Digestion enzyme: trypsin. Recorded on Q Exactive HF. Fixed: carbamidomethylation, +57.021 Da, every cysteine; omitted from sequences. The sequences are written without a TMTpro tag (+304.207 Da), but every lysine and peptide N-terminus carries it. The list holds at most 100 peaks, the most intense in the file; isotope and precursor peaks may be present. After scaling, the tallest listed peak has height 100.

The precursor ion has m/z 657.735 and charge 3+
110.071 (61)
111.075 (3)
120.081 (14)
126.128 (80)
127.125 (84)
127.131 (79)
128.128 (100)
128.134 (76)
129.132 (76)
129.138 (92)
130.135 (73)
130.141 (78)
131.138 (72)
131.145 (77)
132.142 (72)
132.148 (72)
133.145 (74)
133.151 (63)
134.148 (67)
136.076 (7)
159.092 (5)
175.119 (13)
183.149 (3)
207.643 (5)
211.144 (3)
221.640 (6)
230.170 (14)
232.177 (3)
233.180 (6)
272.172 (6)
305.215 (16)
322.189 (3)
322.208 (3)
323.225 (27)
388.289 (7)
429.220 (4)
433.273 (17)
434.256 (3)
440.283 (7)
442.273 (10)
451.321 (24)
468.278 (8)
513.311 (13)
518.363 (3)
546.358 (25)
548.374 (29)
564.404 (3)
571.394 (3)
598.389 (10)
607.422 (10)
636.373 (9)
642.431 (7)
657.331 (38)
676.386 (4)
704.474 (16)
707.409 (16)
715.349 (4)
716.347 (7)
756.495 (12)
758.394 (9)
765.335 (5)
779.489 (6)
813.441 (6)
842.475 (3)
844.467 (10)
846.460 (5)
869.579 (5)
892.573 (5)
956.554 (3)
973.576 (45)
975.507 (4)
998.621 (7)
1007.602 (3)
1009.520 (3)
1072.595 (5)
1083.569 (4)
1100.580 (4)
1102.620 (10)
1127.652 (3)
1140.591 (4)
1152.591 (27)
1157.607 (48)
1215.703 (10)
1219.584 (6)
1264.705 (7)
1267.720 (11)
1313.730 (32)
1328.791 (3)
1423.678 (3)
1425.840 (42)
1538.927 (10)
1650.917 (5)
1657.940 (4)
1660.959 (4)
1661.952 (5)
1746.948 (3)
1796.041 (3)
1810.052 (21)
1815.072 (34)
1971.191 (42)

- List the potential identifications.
  QLPILEPGDKPR (very strong)

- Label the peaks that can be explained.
  175.119 y1 | 272.172 y2 | 704.474 y3 | 973.576 y6 | 1102.620 y7 | 1215.703 y8 | 1328.791 y9 | 1425.840 y10 | 1538.927 y11 | 433.273 b1 | 546.358 b2 | 756.495 b4 | 869.579 b5 | 998.621 b6 | 1267.720 b9 | 956.554 y6-17 | 518.363 a2 | 1971.191 precursor | 305.215 whole tag | 126.128 reporter ion | 127.125 reporter ion | 127.131 reporter ion | 128.128 reporter ion | 128.134 reporter ion | 129.132 reporter ion | 129.138 reporter ion | 130.135 reporter ion | 130.141 reporter ion | 131.138 reporter ion | 131.145 reporter ion | 132.142 reporter ion | 132.148 reporter ion | 133.145 reporter ion | 133.151 reporter ion | 134.148 reporter ion